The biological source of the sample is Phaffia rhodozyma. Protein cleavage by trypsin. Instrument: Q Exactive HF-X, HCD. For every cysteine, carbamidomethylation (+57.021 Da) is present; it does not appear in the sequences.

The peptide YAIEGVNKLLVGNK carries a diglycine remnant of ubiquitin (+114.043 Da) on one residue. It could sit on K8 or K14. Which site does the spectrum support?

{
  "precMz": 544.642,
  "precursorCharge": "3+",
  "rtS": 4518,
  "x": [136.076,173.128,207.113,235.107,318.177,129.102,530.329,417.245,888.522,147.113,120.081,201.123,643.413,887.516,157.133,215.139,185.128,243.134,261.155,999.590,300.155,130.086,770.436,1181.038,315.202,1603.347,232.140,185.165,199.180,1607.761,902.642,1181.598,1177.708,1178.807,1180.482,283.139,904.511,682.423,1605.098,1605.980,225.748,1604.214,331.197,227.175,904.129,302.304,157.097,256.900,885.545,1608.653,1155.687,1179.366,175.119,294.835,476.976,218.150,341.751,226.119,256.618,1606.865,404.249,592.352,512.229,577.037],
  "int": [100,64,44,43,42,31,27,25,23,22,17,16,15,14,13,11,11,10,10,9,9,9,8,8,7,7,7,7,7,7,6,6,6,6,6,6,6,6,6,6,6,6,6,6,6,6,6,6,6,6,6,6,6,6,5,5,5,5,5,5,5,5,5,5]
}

site: K8 | peptide: YAIEGVNK[+114.0429]LLVGNK. Checked against y3 at 318.177, y4 at 417.245 and y5 at 530.329: K8 fits, no fit for K14.

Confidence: confident
Annotation:
147.113,y1 +K
261.155,y2 +N
318.177,y3 +G
417.245,y4 +V
530.329,y5 +L
643.413,y6 +L
885.545,y7 +K[+114.0429]
999.590,y8 +N
1155.687,y10 +GV
235.107,b2 +YA
129.102,y1-H2O
130.086,y1-NH3
207.113,a2
157.097,int(GV)
157.133,int(AI-CO)
185.128,int(AI)
199.180,int(LL-CO)
215.139,int(IE-CO)
227.175,int(LL)
243.134,int(IE)
300.155,int(IEG)
136.076,imm(Y)